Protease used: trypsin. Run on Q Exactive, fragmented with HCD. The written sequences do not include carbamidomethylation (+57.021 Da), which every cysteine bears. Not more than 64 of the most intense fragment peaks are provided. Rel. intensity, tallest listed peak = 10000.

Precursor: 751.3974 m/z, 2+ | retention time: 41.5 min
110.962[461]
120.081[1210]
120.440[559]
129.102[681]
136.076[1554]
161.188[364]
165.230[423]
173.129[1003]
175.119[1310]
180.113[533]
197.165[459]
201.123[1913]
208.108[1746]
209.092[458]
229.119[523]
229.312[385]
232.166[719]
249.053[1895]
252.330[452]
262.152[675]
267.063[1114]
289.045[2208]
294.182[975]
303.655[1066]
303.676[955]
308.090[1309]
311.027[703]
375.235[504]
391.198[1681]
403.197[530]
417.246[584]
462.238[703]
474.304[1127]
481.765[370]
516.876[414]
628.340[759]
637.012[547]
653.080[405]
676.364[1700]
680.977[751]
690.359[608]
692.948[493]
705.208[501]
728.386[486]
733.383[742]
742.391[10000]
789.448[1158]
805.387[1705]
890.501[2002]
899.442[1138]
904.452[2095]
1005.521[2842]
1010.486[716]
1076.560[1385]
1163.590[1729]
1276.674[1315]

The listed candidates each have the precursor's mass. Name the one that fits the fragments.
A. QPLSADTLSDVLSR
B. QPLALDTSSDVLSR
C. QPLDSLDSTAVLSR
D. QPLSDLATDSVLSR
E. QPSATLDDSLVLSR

Best fit: A
Matched b and y ions by option: 11 for A, 7 for B, 6 for C, 8 for D and 6 for E.

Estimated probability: 99%
Peak annotations: y1 = 175.12, y2 = 262.15, y3 = 375.24, y4 = 474.30, y6 = 676.36, y7 = 789.45, y8 = 890.50, y9 = 1005.52, y10 = 1076.56, y11 = 1163.59, y12 = 1276.67, b2-18 = 208.11, b2-17 = 209.09, b10-18 = 1010.49, precursor-18^2 = 742.39, LS-28 internal = 173.13, LS internal = 201.12